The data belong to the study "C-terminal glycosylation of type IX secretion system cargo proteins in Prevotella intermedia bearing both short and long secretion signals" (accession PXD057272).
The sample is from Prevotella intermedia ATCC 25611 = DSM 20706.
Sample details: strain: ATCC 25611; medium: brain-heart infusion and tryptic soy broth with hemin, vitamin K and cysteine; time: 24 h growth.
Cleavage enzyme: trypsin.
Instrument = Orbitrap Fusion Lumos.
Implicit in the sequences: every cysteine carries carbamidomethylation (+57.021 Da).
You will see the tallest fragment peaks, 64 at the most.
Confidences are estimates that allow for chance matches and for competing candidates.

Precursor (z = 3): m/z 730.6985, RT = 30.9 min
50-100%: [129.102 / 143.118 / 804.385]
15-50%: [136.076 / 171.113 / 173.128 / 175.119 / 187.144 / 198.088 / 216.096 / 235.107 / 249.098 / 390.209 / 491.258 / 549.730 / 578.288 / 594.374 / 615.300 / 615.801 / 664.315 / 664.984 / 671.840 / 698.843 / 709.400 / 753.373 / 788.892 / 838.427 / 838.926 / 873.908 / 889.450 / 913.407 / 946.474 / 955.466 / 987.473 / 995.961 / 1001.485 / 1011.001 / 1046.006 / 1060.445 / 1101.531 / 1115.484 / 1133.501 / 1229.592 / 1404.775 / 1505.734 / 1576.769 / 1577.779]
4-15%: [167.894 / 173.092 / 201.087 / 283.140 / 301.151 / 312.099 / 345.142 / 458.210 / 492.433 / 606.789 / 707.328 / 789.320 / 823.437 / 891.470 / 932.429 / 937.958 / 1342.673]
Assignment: VAENTVAYIQNYDDKYKR
Estimated probability: 99%
Modified residues: none; Molecular formula: C97H148N26O32; Intensity explained: 42%; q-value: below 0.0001
Peak identities:
  175.119 y(1)
  594.374 y(4)
  709.400 y(5)
  1101.531 y(8)
  1229.592 y(9)
  615.300 y(9)^2
  1342.673 y(10)
  671.840 y(10)^2
  1505.734 y(11)
  753.373 y(11)^2
  1576.769 y(12)
  788.892 y(12)^2
  838.427 y(13)^2
  1046.006 y(17)^2
  171.113 b(2)
  606.789 y(9)-17^2
  1001.485 y(16)-18^2
  143.118 a(2)
  345.142 internal ENT
  136.076 Y immonium
  615.801 y(9)^2 13C
  838.926 y(13)^2 13C
  1577.779 y(12) 13C